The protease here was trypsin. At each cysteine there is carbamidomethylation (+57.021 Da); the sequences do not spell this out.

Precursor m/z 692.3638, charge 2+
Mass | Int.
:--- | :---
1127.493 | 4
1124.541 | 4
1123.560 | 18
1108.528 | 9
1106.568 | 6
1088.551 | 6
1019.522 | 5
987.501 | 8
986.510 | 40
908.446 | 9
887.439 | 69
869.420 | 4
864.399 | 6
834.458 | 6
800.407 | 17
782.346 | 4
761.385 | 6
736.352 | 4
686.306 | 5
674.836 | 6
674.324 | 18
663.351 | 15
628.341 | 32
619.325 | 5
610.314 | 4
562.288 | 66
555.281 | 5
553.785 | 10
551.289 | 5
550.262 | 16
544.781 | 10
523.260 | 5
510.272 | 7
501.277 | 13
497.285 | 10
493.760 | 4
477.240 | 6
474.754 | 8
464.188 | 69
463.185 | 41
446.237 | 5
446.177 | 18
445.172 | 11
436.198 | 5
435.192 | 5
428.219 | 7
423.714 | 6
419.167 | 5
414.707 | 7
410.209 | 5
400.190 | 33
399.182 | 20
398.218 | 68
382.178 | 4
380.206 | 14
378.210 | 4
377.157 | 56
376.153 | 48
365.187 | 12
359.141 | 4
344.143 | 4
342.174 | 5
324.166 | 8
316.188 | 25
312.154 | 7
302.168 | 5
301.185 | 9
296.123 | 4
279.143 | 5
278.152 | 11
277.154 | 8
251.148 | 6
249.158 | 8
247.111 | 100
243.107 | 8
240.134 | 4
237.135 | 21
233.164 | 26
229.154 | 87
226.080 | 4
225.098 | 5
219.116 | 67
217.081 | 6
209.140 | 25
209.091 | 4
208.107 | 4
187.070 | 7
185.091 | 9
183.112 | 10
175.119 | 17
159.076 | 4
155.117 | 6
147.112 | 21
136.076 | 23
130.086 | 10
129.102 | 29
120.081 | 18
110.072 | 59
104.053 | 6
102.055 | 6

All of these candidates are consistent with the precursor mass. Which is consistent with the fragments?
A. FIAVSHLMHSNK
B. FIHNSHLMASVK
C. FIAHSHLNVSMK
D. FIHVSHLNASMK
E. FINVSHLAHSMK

D; FIHVSHLNASMK. Totals of matched b and y ions: 5 for A, 7 for B, 9 for C, 18 for D and 9 for E.

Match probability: 99%
Marked peaks: immonium M = 104.053, immonium H = 110.072, immonium F = 120.081, y_1-H2O = 129.102, y_1-NH3 = 130.086, y_1 = 147.112, a_2 = 233.164, y_2 = 278.152, HVS internal = 324.166, y_3 = 365.187, b_3-H2O = 380.206, b_3 = 398.218, b_8(2+) = 474.754, y_9(2+) = 493.760, b_4 = 497.285, b_9(2+) = 510.272, b_10-H2O(2+) = 544.781, y_5 = 550.262, b_10(2+) = 553.785, y_10(2+) = 562.288, y_6 = 663.351, y_7 = 800.407, b_7 = 834.458, y_8-H2O = 869.420, y_8 = 887.439, y_9 = 986.510, b_10-H2O = 1088.551, b_10 = 1106.568, y_10 = 1123.560